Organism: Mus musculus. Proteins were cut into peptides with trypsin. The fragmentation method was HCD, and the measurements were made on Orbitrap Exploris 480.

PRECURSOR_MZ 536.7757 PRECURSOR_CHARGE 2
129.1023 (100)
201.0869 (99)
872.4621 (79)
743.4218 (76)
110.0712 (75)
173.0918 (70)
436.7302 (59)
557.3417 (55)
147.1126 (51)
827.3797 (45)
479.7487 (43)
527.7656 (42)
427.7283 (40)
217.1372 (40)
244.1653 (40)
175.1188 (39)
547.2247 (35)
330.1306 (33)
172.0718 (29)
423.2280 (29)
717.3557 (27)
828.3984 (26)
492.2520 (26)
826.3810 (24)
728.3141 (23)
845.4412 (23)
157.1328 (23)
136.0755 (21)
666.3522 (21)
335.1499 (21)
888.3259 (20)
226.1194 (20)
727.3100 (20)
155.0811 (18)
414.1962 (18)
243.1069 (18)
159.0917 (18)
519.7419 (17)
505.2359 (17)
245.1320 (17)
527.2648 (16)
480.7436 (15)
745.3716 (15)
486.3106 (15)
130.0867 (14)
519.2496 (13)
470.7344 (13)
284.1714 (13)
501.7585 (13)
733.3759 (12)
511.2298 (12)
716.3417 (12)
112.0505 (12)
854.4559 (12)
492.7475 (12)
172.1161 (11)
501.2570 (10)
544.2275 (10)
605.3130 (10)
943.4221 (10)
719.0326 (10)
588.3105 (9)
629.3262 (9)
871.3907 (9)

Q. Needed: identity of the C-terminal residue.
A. Lysine, written K.

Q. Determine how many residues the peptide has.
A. Residue count: 9.

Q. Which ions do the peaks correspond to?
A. 129.1023 y1-H2O | 130.0867 y1-NH3 | 147.1126 y1 | 159.0917 Imm-W | 173.0918 a2 | 201.0869 b2 | 244.1653 y2 | 330.1306 b3 | 427.7283 y7-H2O²⁺ | 436.7302 y7²⁺ | 492.2520 y8-H2O²⁺ | 492.7475 y8-NH3²⁺ | 501.2570 y8²⁺ | 501.7585 y8²⁺ 13C | 527.7656 precursor-H2O²⁺ | 557.3417 y5 | 743.4218 y6 | 854.4559 y7-H2O | 872.4621 y7

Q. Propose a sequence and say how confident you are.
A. AEEWANKPK
Certainty: secure, 99%
Runners-up: none

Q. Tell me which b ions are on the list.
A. b2 and b3.

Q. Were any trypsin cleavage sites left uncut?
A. Count: 0.

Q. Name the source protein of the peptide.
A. Probable E3 ubiquitin-protein ligase IRF2BPL (Irf2bpl, Q8K3X4), residues 344 to 352.

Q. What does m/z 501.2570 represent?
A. m/z 501.2570: y8²⁺, the last 8 residues (EEWANKPK), charge 2+.